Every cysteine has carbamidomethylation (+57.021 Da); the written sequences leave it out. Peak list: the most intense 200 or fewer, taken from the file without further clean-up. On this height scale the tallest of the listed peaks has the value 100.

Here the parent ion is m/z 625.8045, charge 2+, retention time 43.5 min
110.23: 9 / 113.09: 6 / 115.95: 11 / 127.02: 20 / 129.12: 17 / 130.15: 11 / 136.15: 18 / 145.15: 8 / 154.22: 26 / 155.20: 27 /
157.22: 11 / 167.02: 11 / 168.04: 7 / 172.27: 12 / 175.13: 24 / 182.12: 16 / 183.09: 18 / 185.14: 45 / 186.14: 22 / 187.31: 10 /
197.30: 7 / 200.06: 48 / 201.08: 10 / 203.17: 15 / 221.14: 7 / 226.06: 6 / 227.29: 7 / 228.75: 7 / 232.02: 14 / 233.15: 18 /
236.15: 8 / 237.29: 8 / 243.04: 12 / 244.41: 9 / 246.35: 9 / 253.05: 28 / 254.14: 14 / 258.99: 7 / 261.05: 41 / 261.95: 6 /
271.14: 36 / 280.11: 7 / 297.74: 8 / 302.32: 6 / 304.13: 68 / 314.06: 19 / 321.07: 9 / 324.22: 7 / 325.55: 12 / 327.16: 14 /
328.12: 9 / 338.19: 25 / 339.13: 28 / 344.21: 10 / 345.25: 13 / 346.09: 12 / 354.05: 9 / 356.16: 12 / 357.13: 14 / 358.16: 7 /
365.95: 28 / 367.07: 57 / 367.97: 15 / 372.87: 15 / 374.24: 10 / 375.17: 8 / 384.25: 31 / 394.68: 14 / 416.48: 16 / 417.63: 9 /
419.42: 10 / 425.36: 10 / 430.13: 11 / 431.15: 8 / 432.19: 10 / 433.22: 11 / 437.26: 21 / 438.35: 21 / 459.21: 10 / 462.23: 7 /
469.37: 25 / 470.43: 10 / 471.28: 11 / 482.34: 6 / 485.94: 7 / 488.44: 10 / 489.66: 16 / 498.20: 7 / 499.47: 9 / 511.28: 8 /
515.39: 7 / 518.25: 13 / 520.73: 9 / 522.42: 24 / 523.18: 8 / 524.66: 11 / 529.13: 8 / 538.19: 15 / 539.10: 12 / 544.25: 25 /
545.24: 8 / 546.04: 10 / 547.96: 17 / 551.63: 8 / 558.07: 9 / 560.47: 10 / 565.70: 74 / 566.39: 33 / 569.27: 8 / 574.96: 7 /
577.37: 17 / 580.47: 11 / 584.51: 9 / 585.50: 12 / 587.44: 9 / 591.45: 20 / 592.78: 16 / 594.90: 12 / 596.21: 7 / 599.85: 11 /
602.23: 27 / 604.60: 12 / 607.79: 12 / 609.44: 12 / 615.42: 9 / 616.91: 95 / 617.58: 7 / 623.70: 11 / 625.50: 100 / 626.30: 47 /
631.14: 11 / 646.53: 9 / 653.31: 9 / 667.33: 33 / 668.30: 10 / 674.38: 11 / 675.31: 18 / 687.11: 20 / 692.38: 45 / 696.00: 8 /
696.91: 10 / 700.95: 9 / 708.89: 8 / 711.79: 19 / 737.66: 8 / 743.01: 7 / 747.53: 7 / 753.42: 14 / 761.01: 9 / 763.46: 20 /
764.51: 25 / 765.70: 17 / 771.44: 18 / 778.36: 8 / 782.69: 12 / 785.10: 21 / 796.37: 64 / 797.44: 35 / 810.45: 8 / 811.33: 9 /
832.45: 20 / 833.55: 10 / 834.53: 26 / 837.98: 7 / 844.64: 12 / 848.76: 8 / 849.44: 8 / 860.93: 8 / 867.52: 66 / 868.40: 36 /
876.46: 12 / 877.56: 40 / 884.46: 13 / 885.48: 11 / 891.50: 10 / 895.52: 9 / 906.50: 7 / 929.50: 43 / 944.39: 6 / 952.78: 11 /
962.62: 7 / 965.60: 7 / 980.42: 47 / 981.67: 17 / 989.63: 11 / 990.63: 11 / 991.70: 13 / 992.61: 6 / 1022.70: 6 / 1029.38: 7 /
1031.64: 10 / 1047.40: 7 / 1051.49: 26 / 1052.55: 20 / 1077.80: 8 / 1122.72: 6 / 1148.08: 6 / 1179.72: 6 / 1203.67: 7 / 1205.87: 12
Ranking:
#1 QAALAETFDER (prob. 0.99)
Modified residues: none
Molecular formula: C53H83N15O20
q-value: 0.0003
Residues the ladder does not order: Q1-A2
Annotation:
y(1): 175.13
y(2): 304.13
y(4): 566.39
y(5): 667.33
y(6): 796.37
y(7): 867.52
y(8): 980.42
y(9): 1051.49
b(2): 200.06
b(3): 271.14
b(4): 384.25
b(8): 832.45
y(8)-H2O: 962.62
b(2)-H2O: 182.12
b(2)-NH3: 183.09
b(5)-H2O: 437.26
b(9)-H2O: 929.50
precursor-H2O^2: 616.91
y(6) iso1: 797.44
b(8) iso1: 833.55
y(7) iso1: 868.40
y(9) iso1: 1052.55

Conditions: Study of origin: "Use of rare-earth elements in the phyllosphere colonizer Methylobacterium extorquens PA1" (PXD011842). The sample analysed here came from Methylorubrum extorquens PA1. Sample details: strain: PA1; material: bacterial cells. Proteins were cut into peptides with trypsin. Run on Orbitrap Fusion, fragmented with HCD. Expect fragment mass errors of up to 0.5 m/z.